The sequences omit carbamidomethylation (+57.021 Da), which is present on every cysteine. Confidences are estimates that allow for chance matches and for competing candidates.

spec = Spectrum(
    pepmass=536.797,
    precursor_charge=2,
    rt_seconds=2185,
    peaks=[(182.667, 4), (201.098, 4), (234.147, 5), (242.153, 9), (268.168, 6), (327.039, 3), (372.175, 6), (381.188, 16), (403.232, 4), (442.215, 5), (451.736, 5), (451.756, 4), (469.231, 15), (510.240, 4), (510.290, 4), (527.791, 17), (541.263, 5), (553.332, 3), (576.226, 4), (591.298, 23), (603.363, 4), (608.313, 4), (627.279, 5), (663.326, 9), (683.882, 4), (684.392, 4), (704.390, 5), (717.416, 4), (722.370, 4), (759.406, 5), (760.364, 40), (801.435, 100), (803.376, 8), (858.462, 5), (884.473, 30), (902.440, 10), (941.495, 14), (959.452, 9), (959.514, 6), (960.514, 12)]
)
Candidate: LGTPIEEVSK
Reliability: confident, 99%
Modified residues: none | Chemical formula: C47H81N11O17 | Theoretical neutral mass: 1071.5812 Da | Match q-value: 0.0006 | Precursor neutral mass: 1071.579 Da | Order not fixed by the main ion series: E6-V8, S9-K10
What each peak is: y2 234.147 | y5 591.298 | y6 704.390 | y7 801.435 | y8²⁺ 451.756 | y9 959.514 | y8-H2O 884.473 | y9-H2O 941.495 | b7-H2O 722.370 | p-H2O²⁺ 527.791 | PIEE internal 469.231

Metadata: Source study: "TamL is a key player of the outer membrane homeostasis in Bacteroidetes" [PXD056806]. Sample from Flavobacterium johnsoniae. Sample conditions: medium: CYE medium. Proteolysis: trypsin. The measurements were made on timsTOF Pro.